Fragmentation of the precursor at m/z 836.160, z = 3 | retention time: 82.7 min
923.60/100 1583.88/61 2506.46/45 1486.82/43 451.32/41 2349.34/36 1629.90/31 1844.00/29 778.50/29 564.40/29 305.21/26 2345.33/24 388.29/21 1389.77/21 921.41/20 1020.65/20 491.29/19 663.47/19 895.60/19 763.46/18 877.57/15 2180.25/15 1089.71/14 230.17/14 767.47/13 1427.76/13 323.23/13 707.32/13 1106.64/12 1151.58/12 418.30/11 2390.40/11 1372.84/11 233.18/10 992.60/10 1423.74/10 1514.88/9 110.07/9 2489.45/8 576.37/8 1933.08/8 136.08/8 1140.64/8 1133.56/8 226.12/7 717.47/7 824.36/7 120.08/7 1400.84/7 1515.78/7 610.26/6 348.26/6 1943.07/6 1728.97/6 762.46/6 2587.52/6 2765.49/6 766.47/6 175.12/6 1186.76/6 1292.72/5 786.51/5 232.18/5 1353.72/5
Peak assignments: cleaved tag at 305.21, y1 at 451.32, b1 at 491.29, y2 at 564.40, int. PPWND at 610.26, y3 at 663.47, int. PPPWND at 707.32, y4 at 778.50, y5 at 877.57, a2 at 895.60, b2 at 923.60, y6 at 992.60, b3 at 1020.65, y7 at 1106.64, y8 at 1292.72, a6 at 1372.84, y9 at 1389.77, b6 at 1400.84, y10 at 1486.82, b7 at 1514.88, y11 at 1583.88, b8 at 1629.90, b9 at 1728.97, b10 at 1844.00, b11 at 1943.07, precursor at 2506.46
Proposed peptide: [TMTpro]-WK[TMTpro]PPPWNDVDVLK[TMTpro] (0.99)
Mods: a TMTpro tag on the N-terminus, a TMTpro tag on K2 and a TMTpro tag on K13 | Calculated mass: 2505.4566 Da | Explained intensity: 61% | Bond coverage: 12 of 12 | Specificity: one end was not made by the enzyme | Residues the ladder does not order: none

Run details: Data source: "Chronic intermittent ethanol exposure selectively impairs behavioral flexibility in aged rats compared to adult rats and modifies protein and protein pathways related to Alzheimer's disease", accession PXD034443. Sample origin: Rattus norvegicus. Conditions of this sample: material: hippocampus; time: aged (70 weeks old at start); tmt mix: ethanol gavage and water gavage rats; fraction: 5. The enzyme used for digestion was trypsin. Instrument = Q Exactive HF.